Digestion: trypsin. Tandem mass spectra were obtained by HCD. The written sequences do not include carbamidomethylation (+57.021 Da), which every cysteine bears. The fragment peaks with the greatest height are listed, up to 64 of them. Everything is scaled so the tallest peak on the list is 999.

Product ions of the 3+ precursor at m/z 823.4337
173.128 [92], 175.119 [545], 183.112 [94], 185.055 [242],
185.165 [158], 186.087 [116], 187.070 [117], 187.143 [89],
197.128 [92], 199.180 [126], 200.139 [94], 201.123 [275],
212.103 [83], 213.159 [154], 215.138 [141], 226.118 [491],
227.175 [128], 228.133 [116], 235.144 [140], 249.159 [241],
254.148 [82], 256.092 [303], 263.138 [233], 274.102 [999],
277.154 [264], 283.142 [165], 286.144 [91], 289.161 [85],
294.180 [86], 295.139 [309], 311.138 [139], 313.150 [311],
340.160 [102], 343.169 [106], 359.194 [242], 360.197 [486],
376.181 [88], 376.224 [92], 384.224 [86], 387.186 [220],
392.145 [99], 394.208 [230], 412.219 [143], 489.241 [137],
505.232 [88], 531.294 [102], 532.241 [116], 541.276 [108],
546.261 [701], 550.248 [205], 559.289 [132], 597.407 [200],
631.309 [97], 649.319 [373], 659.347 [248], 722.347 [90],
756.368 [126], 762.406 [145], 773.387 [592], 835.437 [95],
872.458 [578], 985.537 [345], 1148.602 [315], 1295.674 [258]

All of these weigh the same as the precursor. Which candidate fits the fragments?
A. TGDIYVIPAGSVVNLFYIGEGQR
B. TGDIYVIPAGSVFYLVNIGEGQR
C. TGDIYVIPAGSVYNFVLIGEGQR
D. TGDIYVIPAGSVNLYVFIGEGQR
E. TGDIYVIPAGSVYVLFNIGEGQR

Pick B, TGDIYVIPAGSVFYLVNIGEGQR.

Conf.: very strong, 99%
Marked peaks: 175.119: y(1), 185.165: VI-CO internal, 186.087: GQ internal, 187.070: GE internal, 200.139: NI-CO internal, 213.159: VI internal, 226.118: PAG internal, 228.133: NI internal, 235.144: YV-CO internal, 249.159: IY-CO internal, 256.092: b(3)-H2O, 263.138: YV internal, 274.102: b(3), 277.154: IY internal, 283.142: FY-CO internal, 311.138: FY internal, 313.150: PAGS internal, 343.169: y(3)-NH3, 359.194: a(4), 360.197: y(3), 376.224: IYV internal, 384.224: VNIG internal, 387.186: b(4), 412.219: PAGSV internal, 489.241: y(4), 532.241: b(5)-H2O, 546.261: y(5), 550.248: b(5), 559.289: PAGSVF internal, 631.309: b(6)-H2O, 649.319: b(6), 659.347: y(6), 756.368: y(7)-NH3, 762.406: b(7), 773.387: y(7), 872.458: y(8), 985.537: y(9), 1148.602: y(10), 1295.674: y(11)